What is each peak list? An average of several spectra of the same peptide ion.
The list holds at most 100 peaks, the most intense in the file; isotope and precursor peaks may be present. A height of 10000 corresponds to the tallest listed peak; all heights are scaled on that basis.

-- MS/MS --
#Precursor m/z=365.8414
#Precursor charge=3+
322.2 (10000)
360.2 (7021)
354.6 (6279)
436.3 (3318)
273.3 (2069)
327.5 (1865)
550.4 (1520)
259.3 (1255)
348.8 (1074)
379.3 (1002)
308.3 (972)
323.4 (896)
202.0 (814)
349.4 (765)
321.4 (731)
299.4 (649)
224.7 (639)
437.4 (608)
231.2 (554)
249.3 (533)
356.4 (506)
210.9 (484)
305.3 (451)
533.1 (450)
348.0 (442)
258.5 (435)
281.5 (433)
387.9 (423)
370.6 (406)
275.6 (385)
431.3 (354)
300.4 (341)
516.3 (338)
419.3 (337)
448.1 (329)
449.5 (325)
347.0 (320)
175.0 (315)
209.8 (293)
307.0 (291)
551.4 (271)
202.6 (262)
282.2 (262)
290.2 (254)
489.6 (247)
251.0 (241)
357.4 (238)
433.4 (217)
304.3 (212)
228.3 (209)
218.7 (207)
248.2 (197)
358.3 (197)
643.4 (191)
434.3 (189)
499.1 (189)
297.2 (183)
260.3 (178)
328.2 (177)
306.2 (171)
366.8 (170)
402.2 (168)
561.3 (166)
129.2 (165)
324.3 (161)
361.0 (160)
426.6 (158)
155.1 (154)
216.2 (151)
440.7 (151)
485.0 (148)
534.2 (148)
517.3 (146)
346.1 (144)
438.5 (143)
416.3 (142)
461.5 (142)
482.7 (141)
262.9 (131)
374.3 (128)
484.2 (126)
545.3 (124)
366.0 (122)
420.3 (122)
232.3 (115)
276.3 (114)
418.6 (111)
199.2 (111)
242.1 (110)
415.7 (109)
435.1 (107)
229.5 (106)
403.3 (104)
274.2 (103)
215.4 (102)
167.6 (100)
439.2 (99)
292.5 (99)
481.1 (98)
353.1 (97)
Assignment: KHS(ph)INNFR (99%)
PTMs: phosphorylation on S3; Monoisotopic mass: 1094.5022 Da; Explained intensity: 41%; Bond coverage: 4 of 7
What each peak is: 322.2 y2 | 360.2 precursor-H2O^3+ | 436.3 y3 | 550.4 y4 | 308.3 b7^3+ | 224.7 b4-H3PO4^2+ | 437.4 y3 iso1 | 175.0 y1 | 551.4 y4 iso1

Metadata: The material is from Plasmodium falciparum. How were the ions fragmented? By CID. Fragment masses are of low resolution, good to about 0.5 m/z.